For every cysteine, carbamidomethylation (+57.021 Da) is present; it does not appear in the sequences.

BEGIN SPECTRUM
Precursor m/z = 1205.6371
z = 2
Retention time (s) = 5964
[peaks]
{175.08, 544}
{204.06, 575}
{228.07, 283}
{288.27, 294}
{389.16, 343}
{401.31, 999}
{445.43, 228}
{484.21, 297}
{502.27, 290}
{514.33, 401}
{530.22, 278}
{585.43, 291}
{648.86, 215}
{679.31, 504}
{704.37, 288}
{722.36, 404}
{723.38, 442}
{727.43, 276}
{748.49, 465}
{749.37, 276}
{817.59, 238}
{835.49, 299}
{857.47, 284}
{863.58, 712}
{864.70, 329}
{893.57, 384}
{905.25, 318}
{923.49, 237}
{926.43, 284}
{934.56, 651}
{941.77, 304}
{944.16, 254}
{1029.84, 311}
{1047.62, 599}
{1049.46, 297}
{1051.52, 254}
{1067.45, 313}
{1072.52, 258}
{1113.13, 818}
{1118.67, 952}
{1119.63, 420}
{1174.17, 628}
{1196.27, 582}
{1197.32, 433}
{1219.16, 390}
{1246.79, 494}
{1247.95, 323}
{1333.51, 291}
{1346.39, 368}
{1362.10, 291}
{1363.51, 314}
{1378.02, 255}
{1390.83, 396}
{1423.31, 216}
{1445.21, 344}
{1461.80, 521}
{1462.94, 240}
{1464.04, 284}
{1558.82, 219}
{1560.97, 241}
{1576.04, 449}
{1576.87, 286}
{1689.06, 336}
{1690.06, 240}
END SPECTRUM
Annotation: 175.08 (y1 +R), 288.27 (y2 +I), 401.31 (y3 +L), 514.33 (y4 +I), 585.43 (y5 +A), 748.49 (y6 +Y), 863.58 (y7 +D), 934.56 (y8 +A), 1047.62 (y9 +L), 1118.67 (y10 +A), 1246.79 (y11 +Q), 1461.80 (y13 +SQ), 1576.04 (y14 +N), 1689.06 (y15 +L), 926.43 (y16++ +Y), 389.16 (b4), 502.27 (b5 +L), 722.36 (b7 +GY), 835.49 (b8 +L), 1558.82 (y14-NH3), 484.21 (b5-H2O), 704.37 (b7-H2O), 749.37 (y6 iso1), 864.70 (y7 iso1), 1119.63 (y10 iso1), 1247.95 (y11 iso1), 1462.94 (y13 iso1), 1576.87 (y14 iso1), 1690.06 (y15 iso1)
Possible sequences:
- SAETLGYLNSQQALADYAILIR (prob. 99%)
Precursor error: +2.3 ppm
Observed mass: 2409.260 Da
Residues the ladder does not order: S1-T4, S10-Q11

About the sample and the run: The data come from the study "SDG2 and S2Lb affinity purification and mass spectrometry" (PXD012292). Sample source (organism): Arabidopsis thaliana. Sample conditions: material: seedlings; time: 10 days old. Proteins were proteolysed with trypsin. Mass spectrometer used: Orbitrap Fusion. Expect fragment mass errors of up to 0.5 m/z.